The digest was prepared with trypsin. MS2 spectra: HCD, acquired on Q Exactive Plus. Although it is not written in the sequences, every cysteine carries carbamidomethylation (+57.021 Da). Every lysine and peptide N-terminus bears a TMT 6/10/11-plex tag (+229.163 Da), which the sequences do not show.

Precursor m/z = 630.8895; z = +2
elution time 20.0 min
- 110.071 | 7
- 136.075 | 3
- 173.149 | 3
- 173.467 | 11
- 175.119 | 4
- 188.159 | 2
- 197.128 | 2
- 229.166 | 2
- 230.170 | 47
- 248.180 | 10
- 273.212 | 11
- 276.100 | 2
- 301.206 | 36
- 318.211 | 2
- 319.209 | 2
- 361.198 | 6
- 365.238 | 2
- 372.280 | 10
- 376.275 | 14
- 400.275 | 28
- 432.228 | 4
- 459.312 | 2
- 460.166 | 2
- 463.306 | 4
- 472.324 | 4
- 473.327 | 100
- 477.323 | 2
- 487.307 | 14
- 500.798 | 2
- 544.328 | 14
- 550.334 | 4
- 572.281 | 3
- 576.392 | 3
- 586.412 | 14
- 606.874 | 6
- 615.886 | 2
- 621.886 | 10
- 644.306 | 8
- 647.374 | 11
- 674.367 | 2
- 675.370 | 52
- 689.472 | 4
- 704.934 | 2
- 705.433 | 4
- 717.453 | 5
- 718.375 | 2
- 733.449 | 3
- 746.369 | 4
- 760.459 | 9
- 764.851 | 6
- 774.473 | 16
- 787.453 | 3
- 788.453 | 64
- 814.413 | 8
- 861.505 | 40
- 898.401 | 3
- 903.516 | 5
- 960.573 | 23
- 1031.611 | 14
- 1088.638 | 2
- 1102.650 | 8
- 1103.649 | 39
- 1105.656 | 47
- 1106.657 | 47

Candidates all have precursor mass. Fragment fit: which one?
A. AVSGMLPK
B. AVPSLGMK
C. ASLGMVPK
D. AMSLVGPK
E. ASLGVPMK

The answer is A. In terms of matched b and y ions, the counts are 13 for A, 5 for B, 6 for C, 5 for D and 4 for E.

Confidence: 99%
Annotated peaks:
- 473.327: y2
- 788.453: b6
- 675.370: b5
- 230.170: cleaved tag
- 861.505: y6
- 301.206: b1
- 400.275: b2
- 960.573: y7
- 774.473: y5
- 376.275: y1
- 586.412: y3
- 487.307: b3
- 544.328: b4
- 647.374: a5
- 273.212: a1
- 621.886: parent-H2O++
- 372.280: a2
- 760.459: a6
- 717.453: y4
- 459.312: a3
- 276.100: internal SGM